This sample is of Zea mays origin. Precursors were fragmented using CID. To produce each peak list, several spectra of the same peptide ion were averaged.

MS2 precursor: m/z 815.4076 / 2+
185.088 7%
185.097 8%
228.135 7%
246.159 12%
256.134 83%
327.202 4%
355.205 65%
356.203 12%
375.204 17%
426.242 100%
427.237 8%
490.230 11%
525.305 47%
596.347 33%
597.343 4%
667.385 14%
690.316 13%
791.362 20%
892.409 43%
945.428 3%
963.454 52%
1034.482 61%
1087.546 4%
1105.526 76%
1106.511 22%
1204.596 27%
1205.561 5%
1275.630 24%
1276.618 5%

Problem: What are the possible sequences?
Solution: {"[+42.0106]-AAAVAVAAATTAEDEAR": "almost certain"}

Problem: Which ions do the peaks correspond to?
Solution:
246.16,y2
375.20,y3
490.23,y4
690.32,y6
791.36,y7
892.41,y8
963.45,y9
1034.48,y10
1105.53,y11
1204.60,y12
1275.63,y13
185.10,b2
256.13,b3
355.21,b4
426.24,b5
525.31,b6
596.35,b7
667.39,b8
945.43,y9-H2O
228.14,a3
327.20,a4
356.20,b4 isotope
597.34,b7 isotope
1106.51,y11 isotope
1276.62,y13 isotope

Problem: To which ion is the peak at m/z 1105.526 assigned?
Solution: m/z 1105.526 corresponds to y11, i.e. the last 11 residues (AAATTAEDEAR), charge 1+.